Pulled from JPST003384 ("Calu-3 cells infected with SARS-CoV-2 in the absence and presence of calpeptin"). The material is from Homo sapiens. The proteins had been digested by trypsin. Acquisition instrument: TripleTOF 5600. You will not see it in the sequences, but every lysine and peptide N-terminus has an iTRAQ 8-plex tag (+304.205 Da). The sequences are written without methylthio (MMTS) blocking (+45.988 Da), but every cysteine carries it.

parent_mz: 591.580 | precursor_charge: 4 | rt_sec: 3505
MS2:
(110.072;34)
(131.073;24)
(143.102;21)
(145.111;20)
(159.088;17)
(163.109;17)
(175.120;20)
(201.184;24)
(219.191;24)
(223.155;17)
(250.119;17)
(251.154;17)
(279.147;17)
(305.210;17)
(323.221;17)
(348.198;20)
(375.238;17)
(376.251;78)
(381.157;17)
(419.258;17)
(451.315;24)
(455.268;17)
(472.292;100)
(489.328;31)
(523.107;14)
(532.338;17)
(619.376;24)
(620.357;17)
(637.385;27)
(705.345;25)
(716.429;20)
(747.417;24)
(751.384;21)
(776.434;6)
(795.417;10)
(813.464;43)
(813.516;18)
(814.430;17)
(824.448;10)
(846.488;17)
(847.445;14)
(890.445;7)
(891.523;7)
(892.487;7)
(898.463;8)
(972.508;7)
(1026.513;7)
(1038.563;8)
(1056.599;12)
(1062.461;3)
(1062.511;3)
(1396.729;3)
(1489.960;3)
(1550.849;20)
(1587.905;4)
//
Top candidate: ALEEVPIHIEDPPFPSLR
Posterior probability: 99%
Mods: only the fixed ones; Formula: C102[13C]7H171N26[15N]O31; Monoisotopic mass: 2362.2840 Da; Matched intensity: 40%; Cleavages seen: 10 of 17; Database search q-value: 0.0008; Protein match: F-actin-uncapping protein LRRC16A (CARMIL1, Q5VZK9); Residues: 945-962; Measured neutral mass: 2362.291 Da
Fragment ions: 110.072 = H immonium, 175.120 = y1, 375.238 = y3, 376.251 = b1, 455.268 = y4-NH3, 472.292 = y4, 489.328 = b2, 747.417 = b4, 813.464 = y7, 824.448 = b12^2, 846.488 = b5, 1038.563 = b16^2, 1550.849 = b11